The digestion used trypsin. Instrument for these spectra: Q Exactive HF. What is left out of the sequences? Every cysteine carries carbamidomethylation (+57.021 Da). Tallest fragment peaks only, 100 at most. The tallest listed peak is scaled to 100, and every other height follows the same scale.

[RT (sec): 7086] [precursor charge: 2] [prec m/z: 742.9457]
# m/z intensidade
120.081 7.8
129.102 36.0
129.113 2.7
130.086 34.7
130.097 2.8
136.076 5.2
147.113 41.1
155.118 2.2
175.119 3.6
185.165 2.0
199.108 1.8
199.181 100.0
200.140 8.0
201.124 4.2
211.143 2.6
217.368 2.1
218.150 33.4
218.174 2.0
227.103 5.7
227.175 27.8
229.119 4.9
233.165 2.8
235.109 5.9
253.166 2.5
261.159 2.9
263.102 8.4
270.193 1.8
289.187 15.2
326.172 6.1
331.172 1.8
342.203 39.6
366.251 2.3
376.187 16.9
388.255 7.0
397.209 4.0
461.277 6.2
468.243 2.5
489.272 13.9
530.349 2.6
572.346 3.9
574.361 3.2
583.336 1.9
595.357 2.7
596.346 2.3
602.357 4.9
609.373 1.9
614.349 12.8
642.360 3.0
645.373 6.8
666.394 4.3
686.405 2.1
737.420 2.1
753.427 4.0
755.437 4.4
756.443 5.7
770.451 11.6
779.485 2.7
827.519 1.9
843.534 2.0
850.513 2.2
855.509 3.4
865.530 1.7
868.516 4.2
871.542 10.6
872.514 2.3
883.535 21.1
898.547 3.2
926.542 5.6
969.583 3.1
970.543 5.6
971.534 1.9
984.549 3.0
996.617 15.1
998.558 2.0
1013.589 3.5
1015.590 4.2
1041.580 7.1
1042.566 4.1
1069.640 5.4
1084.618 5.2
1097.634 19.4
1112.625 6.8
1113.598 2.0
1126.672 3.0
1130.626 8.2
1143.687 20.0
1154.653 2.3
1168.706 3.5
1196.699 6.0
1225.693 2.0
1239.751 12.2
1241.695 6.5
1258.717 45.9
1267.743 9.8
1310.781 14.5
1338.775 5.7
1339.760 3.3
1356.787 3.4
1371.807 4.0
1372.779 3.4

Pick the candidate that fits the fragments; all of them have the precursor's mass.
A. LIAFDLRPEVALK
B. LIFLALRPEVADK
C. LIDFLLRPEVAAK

The answer is LIDFLLRPEVAAK, option C.

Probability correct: 99%
Fragment matches: 120.081 -> Imm-F, 129.102 -> y1-H2O, 129.113 -> Imm-R, 130.086 -> y1-NH3, 147.113 -> y1, 199.108 -> internal PE-CO, 199.181 -> a2, 200.140 -> y2-H2O, 201.124 -> y2-NH3, 218.150 -> y2, 227.103 -> internal PE, 227.175 -> b2, 229.119 -> internal ID, 233.165 -> internal FL-CO, 235.109 -> internal DF-CO, 261.159 -> internal FL, 263.102 -> internal DF, 270.193 -> internal LR, 289.187 -> y3, 326.172 -> internal PEV, 342.203 -> b3, 376.187 -> internal IDF, 388.255 -> y4, 397.209 -> internal PEVA, 461.277 -> a4, 468.243 -> internal PEVAA, 489.272 -> b4, 530.349 -> internal FLLR, 572.346 -> y10(2+), 574.361 -> a5, 596.346 -> y6-H2O, 602.357 -> b5, 614.349 -> y6, 686.405 -> y12(2+), 753.427 -> y7-NH3, 770.451 -> y7, 865.530 -> y8-H2O, 871.542 -> b7, 883.535 -> y8, 996.617 -> y9, 1069.640 -> a9, 1097.634 -> b9, 1126.672 -> y10-NH3, 1143.687 -> y10, 1168.706 -> a10, 1196.699 -> b10, 1239.751 -> a11, 1241.695 -> y11-NH3, 1258.717 -> y11, 1267.743 -> b11, 1310.781 -> a12, 1338.775 -> b12, 1371.807 -> y12